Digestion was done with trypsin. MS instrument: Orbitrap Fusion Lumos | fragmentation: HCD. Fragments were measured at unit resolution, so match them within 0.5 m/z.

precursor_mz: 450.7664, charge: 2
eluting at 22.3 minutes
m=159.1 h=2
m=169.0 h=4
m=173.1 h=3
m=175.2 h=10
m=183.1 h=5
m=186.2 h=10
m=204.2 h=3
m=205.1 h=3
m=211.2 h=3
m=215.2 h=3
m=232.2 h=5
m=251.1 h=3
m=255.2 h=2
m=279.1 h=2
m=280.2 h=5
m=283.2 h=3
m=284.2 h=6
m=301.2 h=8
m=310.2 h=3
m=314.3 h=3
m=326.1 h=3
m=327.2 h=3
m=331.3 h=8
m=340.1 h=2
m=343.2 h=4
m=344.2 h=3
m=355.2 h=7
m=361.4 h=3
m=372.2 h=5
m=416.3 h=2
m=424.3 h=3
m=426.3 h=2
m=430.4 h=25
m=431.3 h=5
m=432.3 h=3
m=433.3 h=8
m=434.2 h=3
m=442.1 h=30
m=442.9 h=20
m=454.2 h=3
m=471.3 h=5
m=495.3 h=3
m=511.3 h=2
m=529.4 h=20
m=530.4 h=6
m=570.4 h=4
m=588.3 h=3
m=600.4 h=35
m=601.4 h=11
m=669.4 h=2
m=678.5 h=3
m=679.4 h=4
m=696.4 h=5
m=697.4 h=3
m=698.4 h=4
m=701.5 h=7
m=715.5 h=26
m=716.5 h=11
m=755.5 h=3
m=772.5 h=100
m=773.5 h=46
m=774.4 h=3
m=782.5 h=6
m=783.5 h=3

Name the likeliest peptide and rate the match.
- KGDAVVVGR 99%

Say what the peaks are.
y8 (772.5), y8 isotope (773.5), y6 (600.4), p-H2O 2+ (442.1), y7 (715.5), y4 (430.4), y5 (529.4), y7 isotope (716.5), y6 isotope (601.4), y1 (175.2), b2 (186.2), y3 (331.3), b3 (301.2), b4-NH3 (355.2), y5 isotope (530.4), b3-NH3 (284.2), y4 isotope (431.3), b4 (372.2), b5 (471.3), y2 (232.2), b6 (570.4), y3-NH3 (314.3), b3-H2O (283.2), y8-NH3 (755.5), y2-NH3 (215.2), b7 (669.4)

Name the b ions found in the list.
b2, b3, b4, b5, b6 and b7.